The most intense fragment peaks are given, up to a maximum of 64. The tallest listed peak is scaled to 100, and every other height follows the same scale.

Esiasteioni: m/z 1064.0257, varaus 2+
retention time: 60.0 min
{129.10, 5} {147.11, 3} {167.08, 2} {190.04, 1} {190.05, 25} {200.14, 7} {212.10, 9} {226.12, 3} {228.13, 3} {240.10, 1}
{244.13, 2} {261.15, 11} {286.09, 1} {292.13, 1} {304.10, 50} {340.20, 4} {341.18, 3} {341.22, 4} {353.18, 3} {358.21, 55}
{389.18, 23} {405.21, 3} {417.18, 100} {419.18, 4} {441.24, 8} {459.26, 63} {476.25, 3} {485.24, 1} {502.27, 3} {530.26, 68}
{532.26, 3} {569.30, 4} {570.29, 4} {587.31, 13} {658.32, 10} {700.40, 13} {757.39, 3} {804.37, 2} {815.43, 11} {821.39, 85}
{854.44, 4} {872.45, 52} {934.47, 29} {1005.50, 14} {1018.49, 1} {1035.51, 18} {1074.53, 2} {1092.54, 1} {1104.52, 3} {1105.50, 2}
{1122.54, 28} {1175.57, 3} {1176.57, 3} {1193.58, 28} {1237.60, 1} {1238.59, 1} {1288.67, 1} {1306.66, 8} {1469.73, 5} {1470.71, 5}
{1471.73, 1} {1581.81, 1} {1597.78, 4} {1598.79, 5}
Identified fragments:
* 129.10 = y1-H2O
* 147.11 = y1
* 190.05 = b1
* 200.14 = NL-CO internal
* 212.10 = PN internal
* 228.13 = NL internal
* 240.10 = b2-CH4SO
* 244.13 = y2-NH3
* 261.15 = y2
* 286.09 = b2-H2O
* 292.13 = QY internal
* 304.10 = b2
* 340.20 = y3-H2O
* 341.18 = y3-NH3
* 341.22 = NLI internal
* 353.18 = b3-CH4SO
* 358.21 = y3
* 389.18 = a3
* 405.21 = IQY internal
* 417.18 = b3
* 441.24 = y4-H2O
* 459.26 = y4
* 476.25 = QYIA internal
* 502.27 = a4
* 530.26 = b4
* 569.30 = y5-H2O
* 570.29 = y5-NH3
* 587.31 = y5
* 658.32 = b5
* 700.40 = y6
* 757.39 = b6-CH4SO
* 815.43 = y7
* 821.39 = b6
* 854.44 = y8-H2O
* 872.45 = y8
* 934.47 = b7
* 1005.50 = b8
* 1035.51 = y9
* 1074.53 = b9-H2O
* 1092.54 = b9
* 1104.52 = y10-H2O
* 1122.54 = y10
* 1175.57 = y11-H2O
* 1176.57 = y11-H2O 13C
* 1193.58 = y11
* 1306.66 = y12
* 1469.73 = y13
* 1597.78 = y14
* 1598.79 = y14 13C
Sequence: [Acetyl]-M[Oxidation]NLIQYIASYGDLQTPNK (0.99)
Molecular formula: C94H147N23O31S
Share of listed intensity explained: 96%
Source protein: Autophagy-related protein 2 homolog B (ATG2B, Q96BY7)
Taxon: Homo sapiens
Measured neutral mass: 2126.037 Da
Stretches of unproven order: none

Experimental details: The material is from Homo sapiens. MS/MS fragmentation: HCD.